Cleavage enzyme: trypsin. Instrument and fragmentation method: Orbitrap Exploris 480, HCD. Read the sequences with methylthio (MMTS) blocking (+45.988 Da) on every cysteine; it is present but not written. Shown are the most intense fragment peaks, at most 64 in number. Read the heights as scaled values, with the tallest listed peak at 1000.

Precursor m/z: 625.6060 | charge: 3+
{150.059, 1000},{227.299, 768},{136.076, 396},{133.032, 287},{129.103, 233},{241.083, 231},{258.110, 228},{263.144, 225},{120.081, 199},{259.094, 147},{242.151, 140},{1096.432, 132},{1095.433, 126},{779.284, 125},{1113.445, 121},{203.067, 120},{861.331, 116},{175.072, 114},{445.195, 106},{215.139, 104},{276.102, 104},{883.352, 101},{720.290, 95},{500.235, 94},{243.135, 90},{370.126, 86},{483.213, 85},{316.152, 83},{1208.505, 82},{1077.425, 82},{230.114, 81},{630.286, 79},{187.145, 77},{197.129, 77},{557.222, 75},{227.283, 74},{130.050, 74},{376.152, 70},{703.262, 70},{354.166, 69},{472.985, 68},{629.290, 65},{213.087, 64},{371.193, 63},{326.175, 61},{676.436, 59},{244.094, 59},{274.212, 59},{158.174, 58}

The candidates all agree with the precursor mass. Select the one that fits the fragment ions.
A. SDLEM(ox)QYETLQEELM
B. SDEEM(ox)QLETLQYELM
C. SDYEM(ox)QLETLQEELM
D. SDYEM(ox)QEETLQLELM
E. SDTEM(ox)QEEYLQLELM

Answer A: SDLEM(ox)QYETLQEELM.

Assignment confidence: very strong
Assignments:
y1+: 150.059
Y immonium: 136.076
y2+: 263.144
b9-H2O+ 13C: 1096.432
b9-H2O+: 1095.433
b9+: 1113.445
b2+: 203.067
a2+: 175.072
b4+: 445.195
b7+: 883.352
b6+: 720.290
internal LQEE: 500.235
b3+: 316.152
b6-NH3+: 703.262
internal LQE: 371.193